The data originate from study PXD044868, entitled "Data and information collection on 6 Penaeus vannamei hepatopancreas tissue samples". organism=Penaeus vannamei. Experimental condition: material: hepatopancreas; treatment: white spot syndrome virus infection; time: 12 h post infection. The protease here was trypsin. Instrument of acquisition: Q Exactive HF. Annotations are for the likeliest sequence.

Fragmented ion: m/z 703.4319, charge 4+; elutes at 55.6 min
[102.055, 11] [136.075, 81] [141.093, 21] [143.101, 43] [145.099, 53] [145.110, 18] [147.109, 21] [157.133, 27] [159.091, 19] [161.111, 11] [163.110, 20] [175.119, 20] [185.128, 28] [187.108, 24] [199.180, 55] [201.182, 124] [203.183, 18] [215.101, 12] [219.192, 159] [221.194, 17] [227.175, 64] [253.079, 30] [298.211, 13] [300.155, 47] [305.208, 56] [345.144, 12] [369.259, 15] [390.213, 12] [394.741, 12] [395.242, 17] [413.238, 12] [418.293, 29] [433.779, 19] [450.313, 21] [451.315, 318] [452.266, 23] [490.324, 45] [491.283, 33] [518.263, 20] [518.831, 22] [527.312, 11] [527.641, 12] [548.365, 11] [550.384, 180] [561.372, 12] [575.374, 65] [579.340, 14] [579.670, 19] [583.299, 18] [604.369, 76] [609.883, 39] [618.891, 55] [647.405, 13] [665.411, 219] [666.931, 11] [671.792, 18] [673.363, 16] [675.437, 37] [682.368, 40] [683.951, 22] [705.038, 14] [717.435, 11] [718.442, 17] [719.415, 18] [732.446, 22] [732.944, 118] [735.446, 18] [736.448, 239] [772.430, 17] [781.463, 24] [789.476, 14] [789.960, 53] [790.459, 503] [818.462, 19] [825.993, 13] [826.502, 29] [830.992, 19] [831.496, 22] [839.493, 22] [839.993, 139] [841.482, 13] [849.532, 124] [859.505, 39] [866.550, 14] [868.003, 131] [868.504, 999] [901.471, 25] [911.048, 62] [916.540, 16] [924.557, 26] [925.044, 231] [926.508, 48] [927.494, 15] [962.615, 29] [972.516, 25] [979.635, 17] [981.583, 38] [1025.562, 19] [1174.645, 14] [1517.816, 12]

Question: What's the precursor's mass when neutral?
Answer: In daltons, 2809.698, from (m/z − 1.00728) × 4.

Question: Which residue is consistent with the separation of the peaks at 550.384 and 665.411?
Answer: The distance between the peaks is 115.027, which fits the residue mass of aspartate (D), 115.027.

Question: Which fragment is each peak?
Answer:
mz,ion
451.315,y(1) +K[+304.2054]
550.384,y(2) +V
665.411,y(3) +D
736.448,y(4) +A
849.532,y(5) +L
962.615,y(6) +I
916.540,y(15)^2
369.259,b(1)^2 +[+304.2054]-K[+304.2054]
866.550,b(2) +E
433.779,b(2)^2
979.635,b(3) +L
490.324,b(3)^2
518.831,b(4)^2 +G
575.374,b(5)^2 +L
618.891,b(6)^2 +S
675.437,b(7)^2 +L
732.944,b(8)^2 +D
790.459,b(9)^2 +D
839.993,b(10)^2 +V
868.504,b(11)^2 +G
925.044,b(12)^2 +I
981.583,b(13)^2 +I
647.405,y(3)-18
718.442,y(4)-18
719.415,y(4)-17
609.883,b(6)-18^2
830.992,b(10)-18^2
859.505,b(11)-18^2
157.133,internal-LA-28
185.128,internal-LA
187.108,internal-DV-28
199.180,internal-II-28
215.101,internal-DV
227.175,internal-II
298.211,internal-ILA
300.155,internal-ELG
413.238,internal-ELGL
102.055,E immonium
831.496,b(10)-18^2+i

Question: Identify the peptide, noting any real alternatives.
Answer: {"[+304.2054]-K[+304.2054]ELGLSLDDVGIILADVK[+304.2054]": 0.99}
Another precursor seems to contribute: [+304.2054]-YDVPFVLAEVNADVVR, charge 3, m/z 704.06; its peaks: y(1) 175.119, b(2) 583.299, y(6) 673.363, b(3) 682.368, y(7) 772.430, y(8) 901.471, b(6) 1025.562